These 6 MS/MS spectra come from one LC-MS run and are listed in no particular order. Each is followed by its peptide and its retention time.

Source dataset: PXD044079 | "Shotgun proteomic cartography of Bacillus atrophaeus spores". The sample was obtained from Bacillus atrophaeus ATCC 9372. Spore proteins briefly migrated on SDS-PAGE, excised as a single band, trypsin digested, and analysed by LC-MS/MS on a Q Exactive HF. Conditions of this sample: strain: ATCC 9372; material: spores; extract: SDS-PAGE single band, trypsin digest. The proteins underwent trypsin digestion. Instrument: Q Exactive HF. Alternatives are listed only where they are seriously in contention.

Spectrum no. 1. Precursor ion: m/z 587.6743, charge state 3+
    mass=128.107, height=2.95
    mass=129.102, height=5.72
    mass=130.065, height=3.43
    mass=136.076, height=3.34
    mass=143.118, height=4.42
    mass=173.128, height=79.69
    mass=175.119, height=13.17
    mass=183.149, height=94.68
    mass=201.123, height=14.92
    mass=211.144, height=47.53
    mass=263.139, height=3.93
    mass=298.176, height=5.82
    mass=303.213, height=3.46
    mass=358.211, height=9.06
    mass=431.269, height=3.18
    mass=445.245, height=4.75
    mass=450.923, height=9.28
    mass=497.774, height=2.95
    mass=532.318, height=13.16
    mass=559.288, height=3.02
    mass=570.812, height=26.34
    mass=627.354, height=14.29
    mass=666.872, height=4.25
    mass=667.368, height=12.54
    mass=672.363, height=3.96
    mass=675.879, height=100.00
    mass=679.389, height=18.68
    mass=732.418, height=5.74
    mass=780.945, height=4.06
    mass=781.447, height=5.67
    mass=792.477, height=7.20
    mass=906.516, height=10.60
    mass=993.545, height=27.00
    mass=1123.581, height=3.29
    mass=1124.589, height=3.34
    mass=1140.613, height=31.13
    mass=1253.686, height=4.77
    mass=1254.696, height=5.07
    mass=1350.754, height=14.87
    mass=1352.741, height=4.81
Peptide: SLPLPLFSNLFTQKR
Match confidence: 0.99
Other contenders: none in contention
Annotation:
    mass=128.107, height=2.95 <?>
    mass=129.102, height=5.72 <?>
    mass=130.065, height=3.43 <?>
    mass=136.076, height=3.34 <?>
    mass=143.118, height=4.42 <?>
    mass=173.128, height=79.69 <a2>
    mass=175.119, height=13.17 <y1>
    mass=183.149, height=94.68 <internal LP-CO>
    mass=201.123, height=14.92 <b2>
    mass=211.144, height=47.53 <internal LP>
    mass=263.139, height=3.93 <?>
    mass=298.176, height=5.82 <b3>
    mass=303.213, height=3.46 <y2>
    mass=358.211, height=9.06 <internal PLF>
    mass=431.269, height=3.18 <y3>
    mass=445.245, height=4.75 <y7-NH3^2+>
    mass=450.923, height=9.28 <?>
    mass=497.774, height=2.95 <?>
    mass=532.318, height=13.16 <y4>
    mass=559.288, height=3.02 <internal PLFSN>
    mass=570.812, height=26.34 <y9^2+>
    mass=627.354, height=14.29 <y10^2+>
    mass=666.872, height=4.25 <y11-H2O^2+>
    mass=667.368, height=12.54 <y11-NH3^2+>
    mass=672.363, height=3.96 <?>
    mass=675.879, height=100.00 <y11^2+>
    mass=679.389, height=18.68 <y5>
    mass=732.418, height=5.74 <y12^2+>
    mass=780.945, height=4.06 <y13^2+>
    mass=781.447, height=5.67 <y13^2+ isotope>
    mass=792.477, height=7.20 <y6>
    mass=906.516, height=10.60 <y7>
    mass=993.545, height=27.00 <y8>
    mass=1123.581, height=3.29 <y9-NH3>
    mass=1124.589, height=3.34 <y9-NH3 isotope>
    mass=1140.613, height=31.13 <y9>
    mass=1253.686, height=4.77 <y10>
    mass=1254.696, height=5.07 <y10 isotope>
    mass=1350.754, height=14.87 <y11>
    mass=1352.741, height=4.81 <?>
Eluted at 114.2 min

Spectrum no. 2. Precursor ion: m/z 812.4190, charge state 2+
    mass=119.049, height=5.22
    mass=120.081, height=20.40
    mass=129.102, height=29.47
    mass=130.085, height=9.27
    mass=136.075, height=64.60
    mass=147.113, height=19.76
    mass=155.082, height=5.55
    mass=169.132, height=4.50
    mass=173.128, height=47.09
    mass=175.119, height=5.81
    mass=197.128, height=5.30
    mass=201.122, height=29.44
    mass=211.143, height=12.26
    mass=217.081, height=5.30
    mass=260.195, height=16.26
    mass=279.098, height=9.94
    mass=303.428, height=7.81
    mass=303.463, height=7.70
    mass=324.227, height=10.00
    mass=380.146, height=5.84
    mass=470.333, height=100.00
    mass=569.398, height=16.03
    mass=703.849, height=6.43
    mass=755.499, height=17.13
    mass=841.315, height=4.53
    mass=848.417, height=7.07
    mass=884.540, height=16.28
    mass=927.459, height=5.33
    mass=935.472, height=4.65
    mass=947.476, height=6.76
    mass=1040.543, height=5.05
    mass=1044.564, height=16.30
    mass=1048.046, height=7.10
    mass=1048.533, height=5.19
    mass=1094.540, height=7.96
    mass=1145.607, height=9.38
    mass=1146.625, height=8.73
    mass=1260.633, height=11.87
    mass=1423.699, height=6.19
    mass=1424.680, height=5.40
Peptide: SLYDTC[Carbamidomethyl]ESVVPLIK
Match confidence: 0.99
Other contenders: none in contention
Annotation:
    mass=119.049, height=5.22 <?>
    mass=120.081, height=20.40 <?>
    mass=129.102, height=29.47 <y1-H2O>
    mass=130.085, height=9.27 <y1-NH3>
    mass=136.075, height=64.60 <imm Y>
    mass=147.113, height=19.76 <y1>
    mass=155.082, height=5.55 <?>
    mass=169.132, height=4.50 <internal VP-CO>
    mass=173.128, height=47.09 <a2>
    mass=175.119, height=5.81 <?>
    mass=197.128, height=5.30 <internal VP>
    mass=201.122, height=29.44 <b2>
    mass=211.143, height=12.26 <internal PL>
    mass=217.081, height=5.30 <internal DT>
    mass=260.195, height=16.26 <y2>
    mass=279.098, height=9.94 <internal YD>
    mass=303.428, height=7.81 <?>
    mass=303.463, height=7.70 <?>
    mass=324.227, height=10.00 <internal PLI>
    mass=380.146, height=5.84 <?>
    mass=470.333, height=100.00 <y4>
    mass=569.398, height=16.03 <y5>
    mass=703.849, height=6.43 <y12-NH3^2+>
    mass=755.499, height=17.13 <y7>
    mass=841.315, height=4.53 <?>
    mass=848.417, height=7.07 <?>
    mass=884.540, height=16.28 <y8>
    mass=927.459, height=5.33 <?>
    mass=935.472, height=4.65 <?>
    mass=947.476, height=6.76 <?>
    mass=1040.543, height=5.05 <?>
    mass=1044.564, height=16.30 <y9>
    mass=1048.046, height=7.10 <?>
    mass=1048.533, height=5.19 <?>
    mass=1094.540, height=7.96 <?>
    mass=1145.607, height=9.38 <y10>
    mass=1146.625, height=8.73 <?>
    mass=1260.633, height=11.87 <y11>
    mass=1423.699, height=6.19 <y12>
    mass=1424.680, height=5.40 <?>
Eluted at 106.7 min

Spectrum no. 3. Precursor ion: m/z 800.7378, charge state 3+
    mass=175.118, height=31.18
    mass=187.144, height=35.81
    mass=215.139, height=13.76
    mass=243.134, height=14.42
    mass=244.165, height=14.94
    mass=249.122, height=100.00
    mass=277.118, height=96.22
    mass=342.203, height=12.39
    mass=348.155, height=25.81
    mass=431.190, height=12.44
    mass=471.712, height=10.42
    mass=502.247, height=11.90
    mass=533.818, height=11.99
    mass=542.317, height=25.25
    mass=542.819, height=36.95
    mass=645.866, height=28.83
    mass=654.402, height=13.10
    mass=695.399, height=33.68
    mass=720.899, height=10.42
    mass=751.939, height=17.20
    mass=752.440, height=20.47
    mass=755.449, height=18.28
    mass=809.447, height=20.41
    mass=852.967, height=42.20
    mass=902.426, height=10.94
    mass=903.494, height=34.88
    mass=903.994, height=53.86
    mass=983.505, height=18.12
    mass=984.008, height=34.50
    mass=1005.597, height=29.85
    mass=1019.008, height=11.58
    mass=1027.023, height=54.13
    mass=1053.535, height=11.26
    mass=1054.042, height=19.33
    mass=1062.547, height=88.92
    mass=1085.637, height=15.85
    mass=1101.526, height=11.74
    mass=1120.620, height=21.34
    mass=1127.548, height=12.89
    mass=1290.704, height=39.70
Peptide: FEASC[Carbamidomethyl]TSDIVGIDHLTHTLKR
Match confidence: 0.99
Other contenders: none in contention
Annotation:
    mass=175.118, height=31.18 <y1>
    mass=187.144, height=35.81 <internal LT-CO>
    mass=215.139, height=13.76 <internal LT>
    mass=243.134, height=14.42 <?>
    mass=244.165, height=14.94 <?>
    mass=249.122, height=100.00 <a2>
    mass=277.118, height=96.22 <b2>
    mass=342.203, height=12.39 <?>
    mass=348.155, height=25.81 <b3>
    mass=431.190, height=12.44 <?>
    mass=471.712, height=10.42 <?>
    mass=502.247, height=11.90 <?>
    mass=533.818, height=11.99 <?>
    mass=542.317, height=25.25 <?>
    mass=542.819, height=36.95 <?>
    mass=645.866, height=28.83 <y11^2+>
    mass=654.402, height=13.10 <y5>
    mass=695.399, height=33.68 <y12^2+>
    mass=720.899, height=10.42 <?>
    mass=751.939, height=17.20 <y13^2+>
    mass=752.440, height=20.47 <y13^2+ isotope>
    mass=755.449, height=18.28 <y6>
    mass=809.447, height=20.41 <y14^2+>
    mass=852.967, height=42.20 <y15^2+>
    mass=902.426, height=10.94 <?>
    mass=903.494, height=34.88 <y16^2+>
    mass=903.994, height=53.86 <y16^2+ isotope>
    mass=983.505, height=18.12 <y17^2+>
    mass=984.008, height=34.50 <y17^2+ isotope>
    mass=1005.597, height=29.85 <y8>
    mass=1019.008, height=11.58 <?>
    mass=1027.023, height=54.13 <y18^2+>
    mass=1053.535, height=11.26 <y19-H2O^2+>
    mass=1054.042, height=19.33 <y19-NH3^2+>
    mass=1062.547, height=88.92 <y19^2+>
    mass=1085.637, height=15.85 <?>
    mass=1101.526, height=11.74 <?>
    mass=1120.620, height=21.34 <y9>
    mass=1127.548, height=12.89 <?>
    mass=1290.704, height=39.70 <y11>
Eluted at 79.2 min

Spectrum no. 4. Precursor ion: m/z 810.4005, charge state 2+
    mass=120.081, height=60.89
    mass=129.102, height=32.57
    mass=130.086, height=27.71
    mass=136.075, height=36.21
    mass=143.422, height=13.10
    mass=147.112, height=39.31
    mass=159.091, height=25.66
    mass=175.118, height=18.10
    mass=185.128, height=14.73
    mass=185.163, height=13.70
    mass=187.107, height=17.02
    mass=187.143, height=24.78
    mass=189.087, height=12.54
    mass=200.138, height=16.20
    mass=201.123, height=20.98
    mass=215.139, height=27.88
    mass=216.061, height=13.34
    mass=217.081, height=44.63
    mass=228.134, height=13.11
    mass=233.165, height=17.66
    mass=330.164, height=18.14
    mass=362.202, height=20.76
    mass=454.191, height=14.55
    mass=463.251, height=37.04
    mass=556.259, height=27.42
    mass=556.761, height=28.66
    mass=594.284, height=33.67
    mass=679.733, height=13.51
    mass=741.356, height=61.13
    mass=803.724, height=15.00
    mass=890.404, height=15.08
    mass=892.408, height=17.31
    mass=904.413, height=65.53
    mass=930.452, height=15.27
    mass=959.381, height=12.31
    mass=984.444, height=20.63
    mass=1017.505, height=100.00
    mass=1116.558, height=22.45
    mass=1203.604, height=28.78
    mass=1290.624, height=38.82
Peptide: TDLSSVLYFMTGGTK
Match confidence: 0.99
Other contenders: none in contention
Annotation:
    mass=120.081, height=60.89 <imm F>
    mass=129.102, height=32.57 <y1-H2O>
    mass=130.086, height=27.71 <y1-NH3>
    mass=136.075, height=36.21 <imm Y>
    mass=143.422, height=13.10 <?>
    mass=147.112, height=39.31 <y1>
    mass=159.091, height=25.66 <?>
    mass=175.118, height=18.10 <?>
    mass=185.128, height=14.73 <?>
    mass=185.163, height=13.70 <?>
    mass=187.107, height=17.02 <internal SV>
    mass=187.143, height=24.78 <?>
    mass=189.087, height=12.54 <a2>
    mass=200.138, height=16.20 <?>
    mass=201.123, height=20.98 <internal LS>
    mass=215.139, height=27.88 <?>
    mass=216.061, height=13.34 <?>
    mass=217.081, height=44.63 <b2>
    mass=228.134, height=13.11 <?>
    mass=233.165, height=17.66 <?>
    mass=330.164, height=18.14 <b3>
    mass=362.202, height=20.76 <y4>
    mass=454.191, height=14.55 <?>
    mass=463.251, height=37.04 <y5>
    mass=556.259, height=27.42 <?>
    mass=556.761, height=28.66 <?>
    mass=594.284, height=33.67 <y6>
    mass=679.733, height=13.51 <?>
    mass=741.356, height=61.13 <y7>
    mass=803.724, height=15.00 <?>
    mass=890.404, height=15.08 <?>
    mass=892.408, height=17.31 <?>
    mass=904.413, height=65.53 <y8>
    mass=930.452, height=15.27 <?>
    mass=959.381, height=12.31 <?>
    mass=984.444, height=20.63 <?>
    mass=1017.505, height=100.00 <y9>
    mass=1116.558, height=22.45 <y10>
    mass=1203.604, height=28.78 <y11>
    mass=1290.624, height=38.82 <y12>
Eluted at 120.5 min

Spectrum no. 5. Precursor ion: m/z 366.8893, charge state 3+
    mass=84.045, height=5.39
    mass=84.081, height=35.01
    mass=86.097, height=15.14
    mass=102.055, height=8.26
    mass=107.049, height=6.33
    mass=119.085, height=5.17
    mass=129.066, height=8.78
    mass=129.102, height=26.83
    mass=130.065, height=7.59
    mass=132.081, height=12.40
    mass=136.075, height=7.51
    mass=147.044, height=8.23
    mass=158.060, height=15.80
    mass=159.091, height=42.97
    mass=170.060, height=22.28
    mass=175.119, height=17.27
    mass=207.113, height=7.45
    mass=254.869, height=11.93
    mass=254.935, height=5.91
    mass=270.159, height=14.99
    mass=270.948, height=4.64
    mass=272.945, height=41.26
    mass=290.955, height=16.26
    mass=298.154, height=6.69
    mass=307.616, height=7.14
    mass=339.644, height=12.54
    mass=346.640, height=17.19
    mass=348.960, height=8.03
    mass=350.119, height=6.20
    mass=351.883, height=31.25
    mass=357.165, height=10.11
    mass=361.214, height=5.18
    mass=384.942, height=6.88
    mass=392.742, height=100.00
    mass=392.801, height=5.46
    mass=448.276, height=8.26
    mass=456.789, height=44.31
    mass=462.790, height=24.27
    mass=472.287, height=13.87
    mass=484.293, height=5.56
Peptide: WKGVRPTVR
Match confidence: 0.99
Other contenders: none in contention
Annotation:
    mass=84.045, height=5.39 <?>
    mass=84.081, height=35.01 <imm K-NH3>
    mass=86.097, height=15.14 <?>
    mass=102.055, height=8.26 <?>
    mass=107.049, height=6.33 <?>
    mass=119.085, height=5.17 <?>
    mass=129.066, height=8.78 <?>
    mass=129.102, height=26.83 <?>
    mass=130.065, height=7.59 <?>
    mass=132.081, height=12.40 <?>
    mass=136.075, height=7.51 <?>
    mass=147.044, height=8.23 <?>
    mass=158.060, height=15.80 <?>
    mass=159.091, height=42.97 <imm W>
    mass=170.060, height=22.28 <?>
    mass=175.119, height=17.27 <y1>
    mass=207.113, height=7.45 <?>
    mass=254.869, height=11.93 <?>
    mass=254.935, height=5.91 <?>
    mass=270.159, height=14.99 <?>
    mass=270.948, height=4.64 <?>
    mass=272.945, height=41.26 <?>
    mass=290.955, height=16.26 <?>
    mass=298.154, height=6.69 <b2-NH3>
    mass=307.616, height=7.14 <?>
    mass=339.644, height=12.54 <?>
    mass=346.640, height=17.19 <?>
    mass=348.960, height=8.03 <?>
    mass=350.119, height=6.20 <?>
    mass=351.883, height=31.25 <?>
    mass=357.165, height=10.11 <?>
    mass=361.214, height=5.18 <precursor-NH3^3+>
    mass=384.942, height=6.88 <?>
    mass=392.742, height=100.00 <y7^2+>
    mass=392.801, height=5.46 <?>
    mass=448.276, height=8.26 <y8-NH3^2+>
    mass=456.789, height=44.31 <y8^2+>
    mass=462.790, height=24.27 <?>
    mass=472.287, height=13.87 <y4>
    mass=484.293, height=5.56 <?>
Eluted at 23.7 min

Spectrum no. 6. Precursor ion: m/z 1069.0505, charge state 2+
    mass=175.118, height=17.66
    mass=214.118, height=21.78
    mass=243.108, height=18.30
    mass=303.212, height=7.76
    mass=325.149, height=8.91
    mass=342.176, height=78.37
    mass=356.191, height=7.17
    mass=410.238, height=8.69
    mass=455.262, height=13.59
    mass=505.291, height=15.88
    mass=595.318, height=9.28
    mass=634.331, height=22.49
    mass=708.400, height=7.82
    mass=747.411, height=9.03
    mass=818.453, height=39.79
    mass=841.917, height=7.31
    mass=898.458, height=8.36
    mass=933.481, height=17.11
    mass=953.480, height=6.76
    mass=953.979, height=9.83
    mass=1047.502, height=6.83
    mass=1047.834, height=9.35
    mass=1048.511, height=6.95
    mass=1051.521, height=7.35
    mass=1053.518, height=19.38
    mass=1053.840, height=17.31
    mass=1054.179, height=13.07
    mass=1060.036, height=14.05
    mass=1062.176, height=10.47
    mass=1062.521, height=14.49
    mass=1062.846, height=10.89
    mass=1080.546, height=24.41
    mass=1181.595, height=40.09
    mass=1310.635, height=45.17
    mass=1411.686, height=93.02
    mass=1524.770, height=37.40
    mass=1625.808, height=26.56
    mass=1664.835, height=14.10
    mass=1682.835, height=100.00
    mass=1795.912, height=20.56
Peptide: VNQIGTLTETFDAIEMAKR
Match confidence: 0.99
Other contenders: none in contention
Annotation:
    mass=175.118, height=17.66 <y1>
    mass=214.118, height=21.78 <b2>
    mass=243.108, height=18.30 <internal NQ>
    mass=303.212, height=7.76 <y2>
    mass=325.149, height=8.91 <b3-NH3>
    mass=342.176, height=78.37 <b3>
    mass=356.191, height=7.17 <internal NQI>
    mass=410.238, height=8.69 <?>
    mass=455.262, height=13.59 <b4>
    mass=505.291, height=15.88 <y4>
    mass=595.318, height=9.28 <b6-H2O>
    mass=634.331, height=22.49 <y5>
    mass=708.400, height=7.82 <b7-H2O>
    mass=747.411, height=9.03 <y6>
    mass=818.453, height=39.79 <y7>
    mass=841.917, height=7.31 <y15^2+>
    mass=898.458, height=8.36 <y16^2+>
    mass=933.481, height=17.11 <y8>
    mass=953.480, height=6.76 <y17-H2O^2+>
    mass=953.979, height=9.83 <y17-NH3^2+>
    mass=1047.502, height=6.83 <?>
    mass=1047.834, height=9.35 <?>
    mass=1048.511, height=6.95 <?>
    mass=1051.521, height=7.35 <?>
    mass=1053.518, height=19.38 <?>
    mass=1053.840, height=17.31 <?>
    mass=1054.179, height=13.07 <?>
    mass=1060.036, height=14.05 <precursor-H2O^2+>
    mass=1062.176, height=10.47 <?>
    mass=1062.521, height=14.49 <?>
    mass=1062.846, height=10.89 <?>
    mass=1080.546, height=24.41 <y9>
    mass=1181.595, height=40.09 <y10>
    mass=1310.635, height=45.17 <y11>
    mass=1411.686, height=93.02 <y12>
    mass=1524.770, height=37.40 <y13>
    mass=1625.808, height=26.56 <y14>
    mass=1664.835, height=14.10 <y15-H2O>
    mass=1682.835, height=100.00 <y15>
    mass=1795.912, height=20.56 <y16>
Eluted at 108.8 min